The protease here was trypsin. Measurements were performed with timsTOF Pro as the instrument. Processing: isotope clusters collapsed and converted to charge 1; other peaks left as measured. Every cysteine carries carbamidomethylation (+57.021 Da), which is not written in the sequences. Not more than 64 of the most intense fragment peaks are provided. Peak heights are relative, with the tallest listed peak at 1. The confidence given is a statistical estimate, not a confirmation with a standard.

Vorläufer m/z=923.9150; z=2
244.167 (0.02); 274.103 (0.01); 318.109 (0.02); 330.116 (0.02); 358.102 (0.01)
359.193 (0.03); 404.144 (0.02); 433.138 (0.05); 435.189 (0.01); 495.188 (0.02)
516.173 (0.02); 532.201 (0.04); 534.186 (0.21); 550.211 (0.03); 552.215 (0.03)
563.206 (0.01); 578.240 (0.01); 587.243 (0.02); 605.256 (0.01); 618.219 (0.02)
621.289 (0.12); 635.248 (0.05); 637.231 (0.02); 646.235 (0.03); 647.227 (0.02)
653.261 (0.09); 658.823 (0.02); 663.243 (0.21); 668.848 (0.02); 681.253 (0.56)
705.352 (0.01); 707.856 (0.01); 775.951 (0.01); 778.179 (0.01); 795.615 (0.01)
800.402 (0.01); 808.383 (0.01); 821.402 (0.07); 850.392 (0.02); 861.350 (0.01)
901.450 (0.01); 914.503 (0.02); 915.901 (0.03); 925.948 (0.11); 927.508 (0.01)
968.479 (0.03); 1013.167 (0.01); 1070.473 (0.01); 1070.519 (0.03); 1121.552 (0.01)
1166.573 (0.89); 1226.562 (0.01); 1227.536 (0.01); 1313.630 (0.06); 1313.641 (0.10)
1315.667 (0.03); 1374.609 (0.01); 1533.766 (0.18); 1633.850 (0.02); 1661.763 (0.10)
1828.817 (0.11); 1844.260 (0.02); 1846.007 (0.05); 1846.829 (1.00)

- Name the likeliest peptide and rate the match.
  GEMDTFPTFK[+72.0211]FDDPK (confidence 90%)

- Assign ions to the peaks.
  y2: 244.167
y3: 359.193
y5: 621.289
y6: 821.402
y7: 968.479
y9: 1166.573
y10: 1313.641
y11²⁺: 707.856
b3: 318.109
b4: 433.138
b5: 534.186
b6: 681.253
b5-H2O: 516.173
b6-H2O: 663.243
b8-H2O: 861.350
b10-NH3²⁺: 605.256
a6: 653.261
prec: 1846.829
int MDTF: 495.188
int PTFK[+72.0211]FD: 808.383

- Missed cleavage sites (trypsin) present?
  Missed sites: 0.